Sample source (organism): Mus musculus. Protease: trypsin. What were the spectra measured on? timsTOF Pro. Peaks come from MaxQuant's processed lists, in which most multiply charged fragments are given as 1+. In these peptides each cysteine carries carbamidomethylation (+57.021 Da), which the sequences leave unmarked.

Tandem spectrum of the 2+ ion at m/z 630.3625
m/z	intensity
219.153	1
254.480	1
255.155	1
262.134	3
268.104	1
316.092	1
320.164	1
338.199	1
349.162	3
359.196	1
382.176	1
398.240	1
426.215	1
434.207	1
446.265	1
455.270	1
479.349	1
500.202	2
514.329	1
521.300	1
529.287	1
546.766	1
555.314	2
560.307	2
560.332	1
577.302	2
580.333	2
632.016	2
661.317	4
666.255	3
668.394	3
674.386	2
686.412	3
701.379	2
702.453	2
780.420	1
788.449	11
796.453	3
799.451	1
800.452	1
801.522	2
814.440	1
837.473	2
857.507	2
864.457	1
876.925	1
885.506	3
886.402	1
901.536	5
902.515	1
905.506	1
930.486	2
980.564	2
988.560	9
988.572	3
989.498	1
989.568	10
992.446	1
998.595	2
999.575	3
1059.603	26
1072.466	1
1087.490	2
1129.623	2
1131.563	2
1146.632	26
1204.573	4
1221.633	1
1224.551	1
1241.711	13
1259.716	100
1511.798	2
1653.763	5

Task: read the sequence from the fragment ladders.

The precursor ion at m/z 630.3625 carries charge 2+, so its neutral mass is 1258.710 Da.

y ions in order from the C-terminus, measured from water plus a proton (19.018):
y? 446.265: +427.247 = unidentified residues
y? 788.449: +342.184 = possibly R + W (order not shown)
y? 901.536: +113.087 = L/I
y? 988.572: +87.036 = S
y? 1059.603: +71.031 = A
y? 1146.632: +87.029 = S
Step from the last y ion to MH+: 113.09 = L/I

b-ion ladder, read starting at the N-terminus, from a single proton (1.007):
b? 359.196: +358.189 = unidentified residues
b? 686.412: +327.216 = unidentified residues
b? 885.506: +199.094 = possibly A + Q (order not shown)
b? 998.595: +113.089 = L/I
From: last b ion; to: whole peptide (MH+ - H2O); difference: 243.11 = possibly D + K, or G + W (order not shown)

Across the two ladders, b 686.412 to the complement of y 788.449: 214.14 = possibly L/I + T (order not shown)
Across the two ladders, b 686.412 to the complement of y 446.265: 128.05 = Q
Across the two ladders, b 885.506 to the complement of y 446.265: 71.05 = A

So far the sequence reads LSASL[214.14]QAL[243.11], with masses in place of the unread parts. Any L could be I.

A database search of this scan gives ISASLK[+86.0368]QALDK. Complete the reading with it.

The gap of 214.14 is K[+86.0368], calculated 214.132.
The gap of 243.11 is DK, calculated 243.122.
Its calculated mass is 1258.713 Da, and the precursor gives 1258.710.

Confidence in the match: fairly confident
Explained peaks:
m/z 446.265: y4
m/z 788.449: y6
m/z 901.536: y7
m/z 988.572: y8
m/z 1059.603: y9
m/z 1146.632: y10
m/z 359.196: b4
m/z 686.412: b6
m/z 885.506: b8
m/z 998.595: b9
m/z 521.300: y9-H2O++
m/z 1129.623: y10-NH3
m/z 668.394: b6-H2O
m/z 796.453: b7-H2O
m/z 980.564: b9-H2O
m/z 857.507: a8